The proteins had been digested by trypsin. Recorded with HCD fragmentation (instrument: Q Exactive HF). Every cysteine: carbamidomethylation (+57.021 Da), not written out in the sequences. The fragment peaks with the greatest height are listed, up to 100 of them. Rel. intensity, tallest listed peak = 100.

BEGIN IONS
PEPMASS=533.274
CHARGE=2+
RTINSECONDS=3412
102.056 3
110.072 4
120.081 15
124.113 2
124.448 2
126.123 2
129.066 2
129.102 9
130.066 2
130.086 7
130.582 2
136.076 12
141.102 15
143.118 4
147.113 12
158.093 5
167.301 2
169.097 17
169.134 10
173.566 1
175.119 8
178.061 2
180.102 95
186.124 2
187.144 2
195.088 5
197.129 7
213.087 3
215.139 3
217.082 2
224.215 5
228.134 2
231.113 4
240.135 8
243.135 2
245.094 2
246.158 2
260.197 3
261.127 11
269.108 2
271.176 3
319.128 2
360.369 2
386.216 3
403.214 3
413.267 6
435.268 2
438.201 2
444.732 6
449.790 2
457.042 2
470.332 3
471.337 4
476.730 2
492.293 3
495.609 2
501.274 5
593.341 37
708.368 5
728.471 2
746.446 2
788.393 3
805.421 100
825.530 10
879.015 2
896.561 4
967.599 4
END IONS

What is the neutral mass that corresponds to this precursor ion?
1064.533 Da = 2 × (m/z − 1.00728).

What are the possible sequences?
#1 IM(ox)PDTGFIR (99%)

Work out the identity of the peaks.
120.081 is Imm-F, 158.093 is y1-NH3, 175.119 is y1, 197.129 is b2-CH4SO, 261.127 is b2, 271.176 is y2-NH3, 403.214 is y7^2+, 435.268 is y3, 444.732 is y8-CH4SO^2+, 476.730 is y8^2+, 492.293 is y4, 501.274 is precursor-CH4SO^2+, 593.341 is y5, 708.368 is y6, 788.393 is y7-NH3, 805.421 is y7